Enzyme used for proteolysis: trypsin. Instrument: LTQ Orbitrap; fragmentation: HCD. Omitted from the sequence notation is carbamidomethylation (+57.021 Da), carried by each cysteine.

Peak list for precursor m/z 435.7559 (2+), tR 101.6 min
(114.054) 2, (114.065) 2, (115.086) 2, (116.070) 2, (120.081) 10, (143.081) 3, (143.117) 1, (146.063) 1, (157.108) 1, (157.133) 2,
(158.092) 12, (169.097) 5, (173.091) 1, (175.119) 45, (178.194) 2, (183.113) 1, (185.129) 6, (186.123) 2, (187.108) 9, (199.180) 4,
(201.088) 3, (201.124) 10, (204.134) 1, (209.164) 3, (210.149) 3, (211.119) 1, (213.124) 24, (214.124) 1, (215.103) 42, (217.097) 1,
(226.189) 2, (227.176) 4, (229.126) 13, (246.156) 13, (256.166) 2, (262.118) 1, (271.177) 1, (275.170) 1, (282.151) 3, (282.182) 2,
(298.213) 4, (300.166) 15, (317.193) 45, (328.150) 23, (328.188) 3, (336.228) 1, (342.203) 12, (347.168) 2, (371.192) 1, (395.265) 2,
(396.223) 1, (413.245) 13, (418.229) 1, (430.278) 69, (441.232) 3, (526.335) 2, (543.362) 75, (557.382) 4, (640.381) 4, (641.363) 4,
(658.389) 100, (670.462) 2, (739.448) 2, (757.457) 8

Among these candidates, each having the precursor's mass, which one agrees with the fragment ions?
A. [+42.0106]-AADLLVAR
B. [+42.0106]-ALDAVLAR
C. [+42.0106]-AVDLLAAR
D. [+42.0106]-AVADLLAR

Option C. For the b and y ions, the match counts are 4 for A, 4 for B, 11 for C and 6 for D.

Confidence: confident
Matched peaks:
175.119,y(1)
246.156,y(2)
317.193,y(3)
430.278,y(4)
543.362,y(5)
658.389,y(6)
757.457,y(7)
114.054,b(1)
213.124,b(2)
328.150,b(3)
441.232,b(4)
157.108,y(1)-H2O
158.092,y(1)-NH3
229.126,y(2)-NH3
300.166,y(3)-NH3
526.335,y(5)-NH3
640.381,y(6)-H2O
641.363,y(6)-NH3
739.448,y(7)-H2O
185.129,a(2)
115.086,int AA-CO
143.081,int AA
187.108,int VD-CO
199.180,int LL-CO
215.103,int VD
227.176,int LL
256.166,int LAA
298.213,int LLA
328.188,int VDL
342.203,int DLL